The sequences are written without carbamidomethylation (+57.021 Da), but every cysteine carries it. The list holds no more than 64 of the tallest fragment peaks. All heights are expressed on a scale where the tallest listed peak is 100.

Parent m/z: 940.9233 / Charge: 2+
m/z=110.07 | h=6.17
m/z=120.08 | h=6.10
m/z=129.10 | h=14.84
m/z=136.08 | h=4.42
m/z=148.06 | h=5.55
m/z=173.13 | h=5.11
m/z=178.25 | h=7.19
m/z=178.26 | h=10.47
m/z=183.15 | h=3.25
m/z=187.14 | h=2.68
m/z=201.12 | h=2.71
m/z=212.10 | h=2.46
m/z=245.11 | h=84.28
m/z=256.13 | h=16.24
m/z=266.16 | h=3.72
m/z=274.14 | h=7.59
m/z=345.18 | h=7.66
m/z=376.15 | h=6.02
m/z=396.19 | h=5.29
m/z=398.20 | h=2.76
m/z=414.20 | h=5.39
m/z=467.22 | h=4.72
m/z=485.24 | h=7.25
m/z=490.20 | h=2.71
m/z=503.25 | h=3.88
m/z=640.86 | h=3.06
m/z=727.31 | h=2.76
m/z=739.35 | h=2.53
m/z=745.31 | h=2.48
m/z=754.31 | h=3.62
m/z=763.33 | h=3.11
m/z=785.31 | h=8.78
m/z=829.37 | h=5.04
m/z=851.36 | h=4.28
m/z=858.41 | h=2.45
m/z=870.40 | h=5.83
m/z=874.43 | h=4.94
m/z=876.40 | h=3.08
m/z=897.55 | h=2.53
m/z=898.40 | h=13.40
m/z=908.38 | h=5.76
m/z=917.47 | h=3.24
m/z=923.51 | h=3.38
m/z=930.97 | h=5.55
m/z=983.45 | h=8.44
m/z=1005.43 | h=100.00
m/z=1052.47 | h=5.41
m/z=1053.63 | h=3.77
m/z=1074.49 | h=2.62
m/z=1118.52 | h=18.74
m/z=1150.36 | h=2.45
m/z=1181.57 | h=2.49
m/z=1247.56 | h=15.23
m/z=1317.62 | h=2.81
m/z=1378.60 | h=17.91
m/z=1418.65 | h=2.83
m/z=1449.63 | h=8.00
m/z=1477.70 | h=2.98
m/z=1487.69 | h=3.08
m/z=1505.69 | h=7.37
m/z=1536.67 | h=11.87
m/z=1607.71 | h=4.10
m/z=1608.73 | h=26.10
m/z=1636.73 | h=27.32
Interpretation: no confident match

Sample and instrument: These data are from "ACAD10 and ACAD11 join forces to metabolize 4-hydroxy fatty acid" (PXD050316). The sample material stems from Homo sapiens. The study examines how ACAD10 and ACAD11 metabolize 4-hydroxy fatty acids and how ACAD10 is internally cleaved during maturation. This dataset contains proteomic analysis of HA-tagged ACAD10 pulled down from HepG2 cells, used to map the internal cleavage site of ACAD10 by searching with trypsin or GluC (semi-specific) digestion settings. Digestion enzyme: Glu-C. Acquisition details: instrument Orbitrap Fusion Lumos, fragmentation HCD.